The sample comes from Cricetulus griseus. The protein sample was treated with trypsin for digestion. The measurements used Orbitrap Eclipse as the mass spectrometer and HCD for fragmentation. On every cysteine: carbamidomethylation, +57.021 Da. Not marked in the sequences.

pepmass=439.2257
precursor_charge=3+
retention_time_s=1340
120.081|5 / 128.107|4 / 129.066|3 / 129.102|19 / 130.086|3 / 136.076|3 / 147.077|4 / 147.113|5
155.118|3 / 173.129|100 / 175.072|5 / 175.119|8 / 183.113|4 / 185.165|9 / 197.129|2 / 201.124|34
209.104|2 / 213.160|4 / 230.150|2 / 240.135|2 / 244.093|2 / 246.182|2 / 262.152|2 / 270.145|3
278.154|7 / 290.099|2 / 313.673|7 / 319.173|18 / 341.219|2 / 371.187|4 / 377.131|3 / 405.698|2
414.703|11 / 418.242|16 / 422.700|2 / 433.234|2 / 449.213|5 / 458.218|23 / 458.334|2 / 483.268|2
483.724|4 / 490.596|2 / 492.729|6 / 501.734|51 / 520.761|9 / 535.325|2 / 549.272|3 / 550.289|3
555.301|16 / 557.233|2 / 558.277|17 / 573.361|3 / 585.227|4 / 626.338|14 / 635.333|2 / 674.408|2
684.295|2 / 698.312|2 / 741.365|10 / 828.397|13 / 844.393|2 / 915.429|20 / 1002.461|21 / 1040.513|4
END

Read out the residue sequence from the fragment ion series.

The neutral mass calculated from the precursor m/z 439.2257 and charge 3+ is 1314.655 Da.

y series, C-terminal end first, starting from the mass of water plus a proton (19.018):
y1 175.119: +156.101 = R
y2 262.152: +87.033 = S
y3 319.173: +57.021 = G
y4 418.242: +99.069 = V
y5 555.301: +137.059 = H
y6 626.338: +71.037 = A
y7 741.365: +115.027 = D
y8 828.397: +87.032 = S
y9 915.429: +87.032 = S
y10 1002.461: +87.032 = S
Whole peptide (MH+) minus the last y ion: 313.20 = an unresolved gap

Putting the steps together: <313.20>SSSDAHVGSR. This is not a full sequence.

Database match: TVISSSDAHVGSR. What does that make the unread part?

TVI weighs 313.200, for the gap of 313.20.
Its calculated mass is 1314.653 Da, and the precursor gives 1314.655.

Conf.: secure
Peaks accounted for:
| m/z | ion |
|---|---|
| 173.129 | a2 |
| 501.734 | y10^2+ |
| 201.124 | b2 |
| 458.218 | y9^2+ |
| 1002.461 | y10 |
| 915.429 | y9 |
| 319.173 | y3 |
| 558.277 | y11^2+ |
| 418.242 | y4 |
| 555.301 | y5 |
| 626.338 | y6 |
| 828.397 | y8 |
| 414.703 | y8^2+ |
| 741.365 | y7 |
| 185.165 | VI-CO internal |
| 175.119 | y1 |
| 313.673 | y6^2+ |
| 278.154 | y5^2+ |
| 492.729 | y10-H2O^2+ |
| 449.213 | y9-H2O^2+ |
| 175.072 | SS internal |
| 371.187 | y7^2+ |
| 147.077 | SS-CO internal |
| 183.113 | b2-H2O |
| 213.160 | VI internal |
| 549.272 | y11-H2O^2+ |
| 377.131 | SSSD internal |
| 209.104 | AH internal |
| 405.698 | y8-H2O^2+ |
| 262.152 | y2 |
| 290.099 | SSD internal |